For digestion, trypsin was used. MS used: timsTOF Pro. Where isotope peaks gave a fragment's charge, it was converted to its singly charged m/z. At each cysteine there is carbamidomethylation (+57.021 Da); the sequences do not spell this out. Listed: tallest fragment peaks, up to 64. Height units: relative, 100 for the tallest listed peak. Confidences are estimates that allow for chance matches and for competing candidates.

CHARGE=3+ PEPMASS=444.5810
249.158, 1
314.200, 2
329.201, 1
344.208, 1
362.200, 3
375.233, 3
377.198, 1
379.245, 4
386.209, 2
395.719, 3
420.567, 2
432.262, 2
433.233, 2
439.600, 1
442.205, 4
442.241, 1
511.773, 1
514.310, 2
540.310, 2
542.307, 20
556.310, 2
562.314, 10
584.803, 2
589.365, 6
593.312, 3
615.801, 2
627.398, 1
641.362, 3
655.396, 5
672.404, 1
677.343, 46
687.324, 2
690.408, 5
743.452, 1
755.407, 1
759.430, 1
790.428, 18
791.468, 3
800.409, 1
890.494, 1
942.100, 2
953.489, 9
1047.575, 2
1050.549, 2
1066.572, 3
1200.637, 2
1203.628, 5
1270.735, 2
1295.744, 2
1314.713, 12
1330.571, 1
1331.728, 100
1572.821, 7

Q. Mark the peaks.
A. 362.200 y3; 377.198 b6-NH3++; 379.245 b3; 395.719 y6++; 514.310 a4; 542.307 b4; 562.314 y4; 584.803 b9-NH3++; 593.312 b9++; 627.398 a5; 655.396 b5; 677.343 y5; 790.428 y6; 953.489 y7; 1066.572 y8; 1203.628 y9; 1331.728 precursor

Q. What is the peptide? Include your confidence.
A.
1. KHIYIDK(+72.02)NTK, 90%

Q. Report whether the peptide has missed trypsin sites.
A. After K1; 1 in total.